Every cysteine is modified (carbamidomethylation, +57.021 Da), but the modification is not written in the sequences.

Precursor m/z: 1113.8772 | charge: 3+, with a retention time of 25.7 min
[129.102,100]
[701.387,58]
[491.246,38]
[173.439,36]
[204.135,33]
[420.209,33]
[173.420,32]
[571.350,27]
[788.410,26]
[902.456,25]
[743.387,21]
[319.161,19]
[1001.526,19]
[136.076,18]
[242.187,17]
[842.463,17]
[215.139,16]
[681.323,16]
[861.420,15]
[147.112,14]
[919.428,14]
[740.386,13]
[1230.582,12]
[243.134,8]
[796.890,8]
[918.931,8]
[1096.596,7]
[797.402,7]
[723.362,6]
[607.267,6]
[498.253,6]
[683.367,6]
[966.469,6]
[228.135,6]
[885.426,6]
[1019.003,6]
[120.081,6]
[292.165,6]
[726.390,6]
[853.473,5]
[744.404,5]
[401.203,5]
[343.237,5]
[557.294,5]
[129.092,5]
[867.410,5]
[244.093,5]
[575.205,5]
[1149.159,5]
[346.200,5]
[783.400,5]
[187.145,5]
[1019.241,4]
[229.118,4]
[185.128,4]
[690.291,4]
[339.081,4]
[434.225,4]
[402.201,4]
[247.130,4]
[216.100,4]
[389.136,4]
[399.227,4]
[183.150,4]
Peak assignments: y1 (147.11), y2 (204.14), y3 (319.16), y4 (420.21), y5 (491.25), y7 (701.39), y8 (788.41), y9 (902.46), y10 (1001.53), b2 (242.19), b3 (343.24), b5 (571.35), b7 (743.39), b8 (842.46), b12 (1230.58), b15++ (796.89), b16++ (861.42), b17++ (918.93), b19++ (1019.00), y1-H2O (129.10), y4-H2O (402.20), y7-H2O (683.37), y9-NH3 (885.43), b18-H2O++ (966.47), internal LA (185.13), internal LT-CO (187.15), internal LT (215.14), internal SQ (216.10), internal QV (228.14), internal LD (229.12), internal YK (292.17), internal LATD (401.20), internal PLATD (498.25), immonium Y (136.08), b17++ isotope (919.43)
Matches:
  KLTLDGDVSGEDYKAEDISSSQVNSPLATDGK (confident, 99%)
Modified residues: none
Calculated mass: 3338.6002 Da
Precursor mass error: +2.9 ppm
Share of listed intensity explained: 73%
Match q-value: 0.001
Precursor neutral mass: 3338.610 Da

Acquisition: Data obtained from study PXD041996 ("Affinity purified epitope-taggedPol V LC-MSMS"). Source organism: Arabidopsis thaliana. Sample details: strain: T87 cell line; material: cultured cells; genotype: stably expressing 3xFLAG-10xHis-NRPE1 and GFP; extract: anti-FLAG affinity purified Pol V complex; medium: JPL3 medium. Digestion enzyme: trypsin. The mass spectrometer used was Q Exactive, with HCD as the fragmentation method.